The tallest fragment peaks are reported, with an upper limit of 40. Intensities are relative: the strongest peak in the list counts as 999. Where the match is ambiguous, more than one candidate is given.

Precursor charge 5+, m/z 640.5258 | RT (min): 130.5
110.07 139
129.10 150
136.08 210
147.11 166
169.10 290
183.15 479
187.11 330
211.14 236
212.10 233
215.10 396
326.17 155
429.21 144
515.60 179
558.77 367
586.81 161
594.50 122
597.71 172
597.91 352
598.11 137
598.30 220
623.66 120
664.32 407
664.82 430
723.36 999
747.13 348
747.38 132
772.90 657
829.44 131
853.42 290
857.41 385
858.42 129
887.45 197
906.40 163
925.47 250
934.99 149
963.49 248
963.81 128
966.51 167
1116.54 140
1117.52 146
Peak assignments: 147.11 (y1 +K), 586.81 (y10²⁺), 723.36 (y13²⁺ +GSE), 772.90 (y14²⁺ +V), 515.60 (y14³⁺), 829.44 (y15²⁺ +I), 934.99 (y17²⁺ +PN), 623.66 (y17³⁺), 925.47 (y25³⁺), 597.71 (y27⁵⁺ +PL), 215.10 (b2 +VD), 129.10 (y1-H2O), 187.11 (a2), 326.17 (DPL internal), 110.07 (Imm-H), 136.08 (Imm-Y), 597.91 (y27⁵⁺ 13C), 598.11 (y27⁵⁺ 13C2), 598.30 (y27⁵⁺ 13C3)
Call: VDPLDSTSRIMDPNIVGSEHYDVARGVQK - very likely, 90%
Modifications: none
Chemical formula: C136H220N40O47S
Error: +4.7 ppm
Matched intensity: 49%
From protein: ATP synthase F(1) complex subunit beta, mitochondrial (ATP5F1B, P06576)
Measured neutral mass: 3197.593 Da
Stretches of unproven order: V1-D2, P3-L4, D5-D12, P13-N14, G17-E19, H20-Q28

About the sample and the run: The sample was obtained from Homo sapiens. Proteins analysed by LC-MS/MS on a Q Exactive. Fragmentation: HCD.